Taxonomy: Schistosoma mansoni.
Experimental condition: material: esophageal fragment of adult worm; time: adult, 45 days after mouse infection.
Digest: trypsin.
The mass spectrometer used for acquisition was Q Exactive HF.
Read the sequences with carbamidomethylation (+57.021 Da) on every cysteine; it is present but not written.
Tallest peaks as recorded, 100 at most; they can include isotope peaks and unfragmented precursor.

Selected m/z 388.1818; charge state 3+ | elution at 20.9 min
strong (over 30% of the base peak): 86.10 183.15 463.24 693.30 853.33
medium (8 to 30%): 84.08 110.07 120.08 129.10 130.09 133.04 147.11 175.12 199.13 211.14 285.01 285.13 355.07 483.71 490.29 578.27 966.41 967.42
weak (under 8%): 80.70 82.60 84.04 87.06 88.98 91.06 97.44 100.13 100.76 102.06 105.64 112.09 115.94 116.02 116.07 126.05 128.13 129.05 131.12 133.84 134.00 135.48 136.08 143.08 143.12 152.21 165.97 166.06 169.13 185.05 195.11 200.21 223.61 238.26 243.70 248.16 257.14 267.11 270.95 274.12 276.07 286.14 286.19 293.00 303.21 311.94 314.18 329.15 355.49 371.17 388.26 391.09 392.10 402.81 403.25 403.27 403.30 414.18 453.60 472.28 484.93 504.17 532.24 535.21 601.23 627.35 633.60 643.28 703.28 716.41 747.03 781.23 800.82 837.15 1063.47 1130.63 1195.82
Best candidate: VPLCDDCKR
Probability: 0.99
Modified residues: only the fixed ones
Molecular formula: C46H79N15O16S2
Share of listed intensity explained: 59%
Bond coverage: 8 of 8
Source protein: Saposin containing protein (G4LVS4)
Species: Schistosoma mansoni
Observed mass: 1161.524 Da
Peptide ends: one end was not made by the enzyme
Assigned peaks:
175.12 → y1
303.21 → y2
463.24 → y3
578.27 → y4
693.30 → y5
853.33 → y6
966.41 → y7
483.71 → y7++
1063.47 → y8
532.24 → y8++
286.19 → y2-NH3
223.61 → y3-NH3++
169.13 → a2
183.15 → int(PL-CO)
211.14 → int(PL)
274.12 → int(LC)
276.07 → int(CD)
371.17 → int(PLC)
391.09 → int(CDD)
504.17 → int(LCDD)
601.23 → int(PLCDD)
84.08 → imm K-NH3
86.10 → imm L/I
112.09 → imm R-NH3
133.04 → imm C(cam)
392.10 → int(CDD) iso1